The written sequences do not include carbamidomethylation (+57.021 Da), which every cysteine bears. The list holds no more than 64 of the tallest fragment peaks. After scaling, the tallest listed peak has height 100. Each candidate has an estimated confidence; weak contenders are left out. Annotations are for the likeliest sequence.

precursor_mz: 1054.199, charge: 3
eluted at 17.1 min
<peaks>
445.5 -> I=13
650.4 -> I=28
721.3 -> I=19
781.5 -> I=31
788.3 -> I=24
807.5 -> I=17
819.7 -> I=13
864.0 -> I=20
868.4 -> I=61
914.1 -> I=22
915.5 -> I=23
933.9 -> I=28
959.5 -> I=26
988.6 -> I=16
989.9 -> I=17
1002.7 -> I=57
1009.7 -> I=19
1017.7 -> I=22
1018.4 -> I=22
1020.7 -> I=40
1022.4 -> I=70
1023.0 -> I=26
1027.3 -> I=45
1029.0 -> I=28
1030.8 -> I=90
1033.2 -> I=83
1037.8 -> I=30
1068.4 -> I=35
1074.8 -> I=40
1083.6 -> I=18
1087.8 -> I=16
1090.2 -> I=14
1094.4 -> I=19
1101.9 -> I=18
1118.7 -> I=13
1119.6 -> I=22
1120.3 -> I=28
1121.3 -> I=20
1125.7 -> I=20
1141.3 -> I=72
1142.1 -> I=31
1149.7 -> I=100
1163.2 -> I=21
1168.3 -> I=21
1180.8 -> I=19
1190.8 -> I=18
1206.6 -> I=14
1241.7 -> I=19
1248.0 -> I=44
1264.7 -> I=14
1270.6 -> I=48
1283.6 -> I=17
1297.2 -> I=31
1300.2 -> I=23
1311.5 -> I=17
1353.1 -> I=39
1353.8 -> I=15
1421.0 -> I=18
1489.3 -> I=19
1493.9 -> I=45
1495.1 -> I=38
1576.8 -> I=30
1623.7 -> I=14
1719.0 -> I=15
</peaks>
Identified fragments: 650.4 y5; 781.5 y6; 868.4 y7; 1270.6 y10; 721.3 y13^2; 915.5 y17^2; 1022.4 y19^2; 1149.7 y22^2; 1248.0 y24^2; 1353.1 y26^2; 1118.7 b11; 1300.2 b26^2; 1493.9 b29^2
ID: IETLPIPVIAAVNGFALGGGCELSMSCDIR
How sure: strong
Other candidates: none found
Modifications: only the fixed ones
Formula: C137H226N36O43S3
Explained intensity: 29%
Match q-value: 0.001
Measured neutral mass: 3159.575 Da
Stretches of unproven order: I1-L4, P5-I6, P7-V8, I9-A11, V12-N13, G14-L17, C21-L23, C27-I29

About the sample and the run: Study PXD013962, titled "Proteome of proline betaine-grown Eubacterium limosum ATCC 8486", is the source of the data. Species: Eubacterium limosum. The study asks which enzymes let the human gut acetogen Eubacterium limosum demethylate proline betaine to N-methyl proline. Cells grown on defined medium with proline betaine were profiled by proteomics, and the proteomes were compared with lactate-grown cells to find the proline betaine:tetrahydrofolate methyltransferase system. The peptides result from digestion with trypsin. These spectra were measured on Orbitrap Fusion. Low-resolution MS/MS; allow 0.5 m/z on fragment masses.